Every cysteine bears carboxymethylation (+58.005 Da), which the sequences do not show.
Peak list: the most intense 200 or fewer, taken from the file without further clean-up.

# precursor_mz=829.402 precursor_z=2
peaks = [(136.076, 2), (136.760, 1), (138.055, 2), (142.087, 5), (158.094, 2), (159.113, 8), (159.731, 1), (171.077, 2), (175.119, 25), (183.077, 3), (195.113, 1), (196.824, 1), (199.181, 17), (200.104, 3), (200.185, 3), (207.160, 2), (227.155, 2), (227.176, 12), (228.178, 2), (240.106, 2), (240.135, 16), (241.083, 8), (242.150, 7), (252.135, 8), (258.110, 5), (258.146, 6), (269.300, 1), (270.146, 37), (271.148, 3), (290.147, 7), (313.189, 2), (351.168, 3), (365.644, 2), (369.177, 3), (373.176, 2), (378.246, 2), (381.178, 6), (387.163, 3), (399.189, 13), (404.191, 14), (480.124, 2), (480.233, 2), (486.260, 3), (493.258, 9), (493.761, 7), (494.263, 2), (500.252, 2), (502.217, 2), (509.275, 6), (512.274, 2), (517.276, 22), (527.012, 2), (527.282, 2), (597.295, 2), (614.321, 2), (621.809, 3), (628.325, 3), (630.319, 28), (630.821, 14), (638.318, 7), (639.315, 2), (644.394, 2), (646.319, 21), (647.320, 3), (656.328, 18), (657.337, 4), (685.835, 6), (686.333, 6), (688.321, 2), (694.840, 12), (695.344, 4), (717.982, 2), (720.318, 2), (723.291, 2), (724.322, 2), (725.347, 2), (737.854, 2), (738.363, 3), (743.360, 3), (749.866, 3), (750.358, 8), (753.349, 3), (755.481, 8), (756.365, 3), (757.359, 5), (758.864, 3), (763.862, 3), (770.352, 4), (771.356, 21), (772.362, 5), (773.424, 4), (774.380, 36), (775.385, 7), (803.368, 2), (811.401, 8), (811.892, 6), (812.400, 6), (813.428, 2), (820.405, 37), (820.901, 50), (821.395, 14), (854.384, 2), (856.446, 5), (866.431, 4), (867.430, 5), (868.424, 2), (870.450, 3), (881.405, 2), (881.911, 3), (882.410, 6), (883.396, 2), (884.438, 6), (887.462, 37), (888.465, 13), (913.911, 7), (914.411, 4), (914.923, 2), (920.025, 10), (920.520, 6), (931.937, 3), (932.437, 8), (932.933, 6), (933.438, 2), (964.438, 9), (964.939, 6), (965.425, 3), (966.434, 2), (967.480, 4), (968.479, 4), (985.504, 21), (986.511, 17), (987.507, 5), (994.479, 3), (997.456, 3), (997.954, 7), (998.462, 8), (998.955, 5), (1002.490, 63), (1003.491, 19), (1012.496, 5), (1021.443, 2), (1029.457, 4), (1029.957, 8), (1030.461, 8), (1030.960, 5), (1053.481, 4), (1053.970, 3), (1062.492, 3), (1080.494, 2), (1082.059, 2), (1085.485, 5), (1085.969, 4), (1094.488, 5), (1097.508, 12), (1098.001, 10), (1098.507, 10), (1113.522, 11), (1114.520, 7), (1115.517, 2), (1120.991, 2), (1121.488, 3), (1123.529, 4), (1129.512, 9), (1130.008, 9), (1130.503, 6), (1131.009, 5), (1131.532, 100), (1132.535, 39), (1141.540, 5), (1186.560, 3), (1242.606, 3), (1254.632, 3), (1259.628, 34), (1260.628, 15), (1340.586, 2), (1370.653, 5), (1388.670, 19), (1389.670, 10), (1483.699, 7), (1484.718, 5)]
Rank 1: (fo)-LQEKEDLQELNDR (0.80)
Fragment assignments: b1 (142.087), y1-NH3 (158.094), y1 (175.119), int EK-H2O (240.135), a2 (242.150), b2-H2O (252.135), int QE (258.110), int EK (258.146), b2 (270.146), b2 M+1 (271.148), y2 (290.147), int KED (373.176), b3-H2O (381.178), y3-NH3 (387.163), b3 (399.189), y3 (404.191), int KEDL (486.260), y4-NH3 (500.252), int EKED (502.217), b4-H2O (509.275), y4 (517.276), b4 (527.282), y10-NH3++ (621.809), y10++ (630.319), y10++ M+1 (630.821), b5-H2O (638.318), y5 (646.319), y5 M+1 (647.320), b5 (656.328), b5 M+1 (657.337), y11-H2O++ (685.835), y11-H2O++ M+1 (686.333), y11++ (694.840), y11++ M+1 (695.344), a6 (743.360), y12-H2O++ (749.866), y12-NH3++ (750.358), b6-H2O (753.349), y6-H2O (756.365), y12++ (758.864), b6 (771.356), b6 M+1 (772.362), y6 (774.380), y6 M+1 (775.385), prec-H2O++ (820.405), prec-NH3++ (820.901), prec-NH3++ M+1 (821.395), a7 (856.446), b7-H2O (866.431), b7 (884.438), y7 (887.462), y7 M+1 (888.465), y8 (1002.490), y8 M+1 (1003.491), b8 (1012.496), y9-H2O (1113.522), y9-H2O M+1 (1114.520), y9-H2O M+2 (1115.517), b9-H2O (1123.529), y9 (1131.532), y9 M+1 (1132.535), b9 (1141.540), y10-NH3 (1242.606), b10 (1254.632), y10 (1259.628), y10 M+1 (1260.628), y11-H2O (1370.653), y11 (1388.670), y11 M+1 (1389.670), b12 (1483.699)

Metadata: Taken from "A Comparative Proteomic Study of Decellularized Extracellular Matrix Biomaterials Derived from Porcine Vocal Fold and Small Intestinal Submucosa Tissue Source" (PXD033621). Organism: Sus scrofa. Sample conditions: material: vocal fold; treatment: decellularized. The enzyme used for digestion was trypsin. Instrument used: Orbitrap Fusion.